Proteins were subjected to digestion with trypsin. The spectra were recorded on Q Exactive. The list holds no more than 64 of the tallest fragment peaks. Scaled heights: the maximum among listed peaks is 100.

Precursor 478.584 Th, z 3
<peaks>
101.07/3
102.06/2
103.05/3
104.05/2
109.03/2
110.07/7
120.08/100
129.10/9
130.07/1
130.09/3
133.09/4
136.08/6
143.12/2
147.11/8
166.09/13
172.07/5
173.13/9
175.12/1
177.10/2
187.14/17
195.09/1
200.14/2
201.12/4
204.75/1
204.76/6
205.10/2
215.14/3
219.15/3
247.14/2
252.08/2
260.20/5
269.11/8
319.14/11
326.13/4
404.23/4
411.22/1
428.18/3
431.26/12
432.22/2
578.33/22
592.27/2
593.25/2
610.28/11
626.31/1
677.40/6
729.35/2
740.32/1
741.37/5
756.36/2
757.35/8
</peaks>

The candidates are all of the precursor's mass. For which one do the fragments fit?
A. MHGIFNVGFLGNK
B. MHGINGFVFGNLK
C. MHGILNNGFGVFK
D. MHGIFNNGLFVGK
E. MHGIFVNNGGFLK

Choice B (MHGINGFVFGNLK). Matched b and y fragment ions: 5 for A, 9 for B, 3 for C, 3 for D and 4 for E.

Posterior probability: 99%
Ions assigned: 104.05 (imm. M), 110.07 (imm. H), 120.08 (imm. F), 129.10 (y1-H2O), 130.09 (y1-NH3), 147.11 (y1), 172.07 (int(NG)), 177.10 (int(GF-CO)), 195.09 (int(HG)), 205.10 (int(GF)), 219.15 (int(FV-CO)), 247.14 (int(FV)), 260.20 (y2), 269.11 (b2), 319.14 (int(NGF)), 326.13 (b3), 431.26 (y4), 432.22 (int(INGF)), 578.33 (y5), 592.27 (b6-H2O), 593.25 (b6-NH3), 610.28 (b6), 677.40 (y6), 729.35 (a7), 740.32 (b7-NH3), 757.35 (b7)